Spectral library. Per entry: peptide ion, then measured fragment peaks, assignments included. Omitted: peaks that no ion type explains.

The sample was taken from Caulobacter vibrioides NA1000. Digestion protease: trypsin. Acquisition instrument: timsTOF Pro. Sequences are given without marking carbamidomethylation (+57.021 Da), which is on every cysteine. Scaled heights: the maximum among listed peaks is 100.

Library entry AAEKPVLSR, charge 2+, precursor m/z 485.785
240.132 8 b5-18^2+
310.213 2 internal-PVL
325.222 2 internal-KPV
350.227 5 y6^2+
375.236 4 y3
400.224 1 b4
405.745 2 y7-18^2+
414.751 2 y7^2+
474.304 8 y4
479.264 1 b5-18
554.333 3 y5-17
571.353 100 y5
699.443 12 y6
810.475 3 y7-18
828.492 12 y7
899.540 5 y8
970.567 26 parent
Certainty: very strong, 99%

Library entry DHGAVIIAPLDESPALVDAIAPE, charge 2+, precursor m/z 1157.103
245.111 13 y2
316.148 18 y3
480.220 11 b5
593.298 11 b6
706.389 17 b7
714.362 11 y7
777.430 35 b8
849.966 5 b17^2+
907.455 4 b18^2+
987.559 8 b10
995.545 5 y10
1026.055 15 b21-18^2+
1884.969 33 b19
1998.046 62 b20
2069.103 100 b21
2313.192 93 parent
Certainty: very strong, 99%

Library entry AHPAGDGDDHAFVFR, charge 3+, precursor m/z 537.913
209.099 8 b2
341.142 14 internal-PAGD
418.660 12 b9^2+
421.254 24 y3
513.188 11 internal-PAGDGD
568.328 54 y4
589.754 16 y10^2+
609.267 14 y11-18^2+
618.274 30 y11^2+
639.359 31 y5
644.787 9 y12-18^2+
702.320 96 y13^2+
702.817 100 y13^2+ iso1
776.420 13 y6
1063.489 48 y9
1306.581 55 y12
1386.616 29 y13-17
Certainty: very strong, 99%

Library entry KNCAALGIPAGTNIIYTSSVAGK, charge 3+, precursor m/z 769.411
226.115 4 b2-17
414.724 7 b8^2+
441.205 7 internal-PAGTN
463.244 4 b9^2+
548.300 16 y6
568.799 7 b12-18^2+
626.314 10 b13-17^2+
627.347 4 y12^2+
649.352 20 y7
658.331 20 b6
682.853 6 b14-17^2+
715.350 24 b7
730.878 9 y15-18^2+
739.400 3 b15-17^2+
811.409 43 b8-17
828.436 100 b8
1152.618 4 y11
1268.634 24 b13
1381.713 89 b14
1461.752 22 y15-17
1466.811 6 a15
1478.786 92 y15
1494.808 21 b15
Certainty: very strong, 99%

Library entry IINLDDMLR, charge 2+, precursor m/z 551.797
516.261 6 y4-18
534.266 11 y4
649.294 43 y5
667.337 6 b6-17
762.384 4 y6
859.392 26 y7-17
876.425 100 y7
971.508 5 y8-18
989.512 4 y8
Certainty: very strong, 99%